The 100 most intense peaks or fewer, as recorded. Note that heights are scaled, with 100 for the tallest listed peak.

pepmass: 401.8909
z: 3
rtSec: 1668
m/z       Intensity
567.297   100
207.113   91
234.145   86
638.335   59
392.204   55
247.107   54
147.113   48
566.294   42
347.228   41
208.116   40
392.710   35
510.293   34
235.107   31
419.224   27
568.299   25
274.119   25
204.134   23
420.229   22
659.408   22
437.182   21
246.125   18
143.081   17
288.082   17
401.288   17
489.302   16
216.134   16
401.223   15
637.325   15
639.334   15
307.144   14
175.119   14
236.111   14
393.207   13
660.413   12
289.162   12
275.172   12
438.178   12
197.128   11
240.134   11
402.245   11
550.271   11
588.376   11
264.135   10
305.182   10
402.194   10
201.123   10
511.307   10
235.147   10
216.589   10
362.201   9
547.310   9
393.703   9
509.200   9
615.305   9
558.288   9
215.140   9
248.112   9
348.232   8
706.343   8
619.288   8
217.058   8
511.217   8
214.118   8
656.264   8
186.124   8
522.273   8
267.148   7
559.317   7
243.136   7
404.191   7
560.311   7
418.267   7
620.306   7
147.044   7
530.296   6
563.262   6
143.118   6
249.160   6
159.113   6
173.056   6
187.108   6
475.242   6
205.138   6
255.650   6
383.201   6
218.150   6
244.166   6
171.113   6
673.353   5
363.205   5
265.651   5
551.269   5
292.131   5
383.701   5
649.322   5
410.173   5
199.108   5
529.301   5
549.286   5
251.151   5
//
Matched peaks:
147.113: y1
305.182: y3
418.267: y4
186.124: b2
558.288: b6
393.703: b8^2+
201.123: y4-17^2+
530.296: a6
Candidate sequences:
* GKLSGDEVLGTK (90%)
Chemical formula: C51H90N14O19
Theoretical neutral mass: 1202.6507 Da
Share of listed intensity explained: 7%
Backbone bonds with an ion: 5 of 11
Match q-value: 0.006
Precursor neutral mass: 1202.651 Da

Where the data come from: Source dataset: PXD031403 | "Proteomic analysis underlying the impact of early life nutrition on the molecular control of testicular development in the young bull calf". Sample: Bos taurus. Sample details: material: testes parenchyma. The digestion used trypsin. The spectra come from Q Exactive, and fragmentation was by HCD.